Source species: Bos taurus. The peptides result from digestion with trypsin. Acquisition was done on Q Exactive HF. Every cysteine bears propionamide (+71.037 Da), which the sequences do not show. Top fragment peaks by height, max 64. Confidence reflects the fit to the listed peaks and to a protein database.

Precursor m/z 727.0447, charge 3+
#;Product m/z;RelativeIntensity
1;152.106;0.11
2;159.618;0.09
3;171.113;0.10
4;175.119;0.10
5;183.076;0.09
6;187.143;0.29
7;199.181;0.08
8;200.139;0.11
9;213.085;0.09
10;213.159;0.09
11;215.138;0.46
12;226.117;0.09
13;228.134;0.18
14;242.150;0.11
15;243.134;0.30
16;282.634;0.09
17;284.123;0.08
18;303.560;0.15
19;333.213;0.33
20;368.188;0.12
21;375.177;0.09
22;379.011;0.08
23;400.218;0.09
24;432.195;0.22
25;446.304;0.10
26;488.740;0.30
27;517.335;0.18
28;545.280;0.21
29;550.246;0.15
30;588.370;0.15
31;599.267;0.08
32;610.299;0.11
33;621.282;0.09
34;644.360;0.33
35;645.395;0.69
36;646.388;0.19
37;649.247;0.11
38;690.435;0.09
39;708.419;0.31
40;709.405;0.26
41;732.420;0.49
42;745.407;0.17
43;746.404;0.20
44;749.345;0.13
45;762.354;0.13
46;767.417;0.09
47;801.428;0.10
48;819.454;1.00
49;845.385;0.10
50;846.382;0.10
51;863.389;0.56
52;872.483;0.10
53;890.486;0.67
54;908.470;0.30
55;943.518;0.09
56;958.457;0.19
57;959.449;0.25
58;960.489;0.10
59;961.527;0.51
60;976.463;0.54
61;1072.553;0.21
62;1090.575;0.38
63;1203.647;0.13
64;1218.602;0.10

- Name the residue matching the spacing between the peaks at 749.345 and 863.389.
  They sit 114.044 apart, and that matches asparagine (N) (residue mass 114.043).

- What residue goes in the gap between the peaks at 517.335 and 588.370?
  The residue mass of alanine (A) is 71.037, which matches the gap of 71.035.

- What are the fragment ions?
  y3+ (333.213), y4+ (446.304), y5+ (517.335), y6+ (588.370), y7+ (645.395), y8+ (732.420), y9+ (819.454), y10+ (890.486), y11+ (961.527), y12+ (1090.575), y13+ (1203.647), b2+ (215.138), b5+ (550.246), b6+ (621.282), b7+ (749.345), b8+ (863.389), b9+ (976.463), b11+ (1218.602), y10-H2O+ (872.483), y11-H2O+ (943.518), y12-H2O+ (1072.553), b8-H2O+ (845.385), b9-H2O+ (958.457), b9-NH3+ (959.449), a2+ (187.143), internal NL-CO (200.139), internal NL (228.134), internal LE (243.134), b8-H2O+ 13C (846.382)

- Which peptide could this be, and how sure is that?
  1. LTYGDAQNLLEAASSGAALSVK: 99%